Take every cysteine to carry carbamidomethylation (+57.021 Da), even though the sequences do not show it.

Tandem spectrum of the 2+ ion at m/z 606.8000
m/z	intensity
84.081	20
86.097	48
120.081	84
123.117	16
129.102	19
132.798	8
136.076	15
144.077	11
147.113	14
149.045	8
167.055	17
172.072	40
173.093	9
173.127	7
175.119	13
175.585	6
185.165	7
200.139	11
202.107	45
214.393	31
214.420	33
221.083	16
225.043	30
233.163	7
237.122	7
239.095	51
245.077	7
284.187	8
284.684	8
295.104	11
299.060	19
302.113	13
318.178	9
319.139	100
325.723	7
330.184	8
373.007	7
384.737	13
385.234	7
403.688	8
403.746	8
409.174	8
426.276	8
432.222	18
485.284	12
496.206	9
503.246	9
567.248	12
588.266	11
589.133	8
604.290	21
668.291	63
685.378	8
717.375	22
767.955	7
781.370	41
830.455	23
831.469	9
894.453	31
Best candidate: NGFLITASM[Oxidation]DK (prob. 99%)
Calculated mass: 1211.5856 Da | Precursor error: -0.1 ppm | Intensity explained: 55% | Backbone bonds with an ion: 8 of 10 | Source protein: 2-deoxy-glucose resistant protein 2 (DGR2, P32330) | Organism: Saccharomyces cerevisiae | Order not shown by the fragments: N1-G2, M9-D10
Interpreted peaks:
m/z 319.139: b3
m/z 120.081: immonium F
m/z 668.291: y6
m/z 86.097: immonium L/I
m/z 781.370: y7
m/z 172.072: b2
m/z 894.453: y8
m/z 830.455: y8-64
m/z 717.375: y7-64
m/z 604.290: y6-64
m/z 84.081: immonium K-17
m/z 129.102: y1-18
m/z 432.222: b4
m/z 147.113: y1
m/z 302.113: b3-17
m/z 567.248: y5
m/z 144.077: a2
m/z 496.206: y4
m/z 503.246: y5-64
m/z 173.093: internal-TA
m/z 318.178: internal-GFL
m/z 409.174: y3

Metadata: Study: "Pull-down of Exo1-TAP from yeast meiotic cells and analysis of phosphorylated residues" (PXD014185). Organism(s): Saccharomyces cerevisiae. Study of how the Cdc5 kinase phosphorylates the nuclease Exo1 during meiotic recombination in budding yeast. TAP-tagged Exo1 was pulled down from synchronous ndt80-deleted meiotic cells after induction of CDC5, and the gel band was analysed to map phosphorylated residues. Conditions of this sample: strain: VBD2070; material: meiotic cells; genotype: ndt80 deletion, Exo1-TAP, inducible CDC5; treatment: CDC5 induction; time: 8 h 15 min in meiosis (1 h 15 min after CDC5 induction); medium: sporulation medium; extract: Exo1-TAP pull-down, excised gel band. Digestion protease: trypsin. The instrument was Q Exactive HF-X, and the fragmentation method was HCD.